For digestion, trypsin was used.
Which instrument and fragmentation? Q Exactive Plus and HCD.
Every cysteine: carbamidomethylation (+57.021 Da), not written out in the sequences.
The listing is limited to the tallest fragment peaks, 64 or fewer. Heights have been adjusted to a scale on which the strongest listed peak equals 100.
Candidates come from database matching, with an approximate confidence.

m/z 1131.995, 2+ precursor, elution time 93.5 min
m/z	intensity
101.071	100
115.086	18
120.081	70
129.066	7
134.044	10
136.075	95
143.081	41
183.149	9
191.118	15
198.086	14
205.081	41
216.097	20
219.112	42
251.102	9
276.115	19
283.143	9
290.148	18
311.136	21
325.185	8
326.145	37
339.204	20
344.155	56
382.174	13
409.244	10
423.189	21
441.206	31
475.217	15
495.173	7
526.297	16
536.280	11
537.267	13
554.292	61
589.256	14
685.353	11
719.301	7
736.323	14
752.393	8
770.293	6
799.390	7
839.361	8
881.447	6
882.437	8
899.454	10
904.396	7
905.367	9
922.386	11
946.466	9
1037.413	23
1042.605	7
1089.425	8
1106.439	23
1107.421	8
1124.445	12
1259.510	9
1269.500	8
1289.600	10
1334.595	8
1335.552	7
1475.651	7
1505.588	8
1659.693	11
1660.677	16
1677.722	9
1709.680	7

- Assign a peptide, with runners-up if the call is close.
  NTQPLPTFENFGEDSYFAAD, probability 0.99

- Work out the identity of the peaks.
  imm. Q = 101.071, int AA-CO = 115.086, imm. F = 120.081, y1 = 134.044, imm. Y = 136.075, int AA = 143.081, int FA-CO = 191.118, b2-H2O = 198.086, y2 = 205.081, b2 = 216.097, int FA = 219.112, int SY = 251.102, y3 = 276.115, int YF-CO = 283.143, int FAA = 290.148, int YF = 311.136, b3-H2O = 326.145, b3 = 344.155, int YFA = 382.174, int PLPT = 409.244, y4 = 423.189, b4 = 441.206, int PTFE = 475.217, a5 = 526.297, b5-H2O = 536.280, b5-NH3 = 537.267, b5 = 554.292, int PTFEN = 589.256, int PLPTFE = 685.353, int PTFENF = 736.323, b7 = 752.393, y7-H2O = 770.293, b8-H2O = 881.447, b8-NH3 = 882.437, b8 = 899.454, b11 = 1289.600, b13 = 1475.651, b15-H2O = 1659.693, b15-NH3 = 1660.677, b15 = 1677.722, y15 = 1709.680

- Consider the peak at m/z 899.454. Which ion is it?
  The identity of the m/z 899.454 peak is b8: the first 8 residues (NTQPLPTF), charge 1+.

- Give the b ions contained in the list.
  b2, b3, b4, b5, b7, b8, b11, b13 and b15.

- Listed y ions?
  y1, y2, y3, y4 and y15.

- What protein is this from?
  Amine oxidase domain-containing protein (AXG93_1988s1270, A0A176VX22), residues 196 to 215; number of other genes with the same peptide: 1.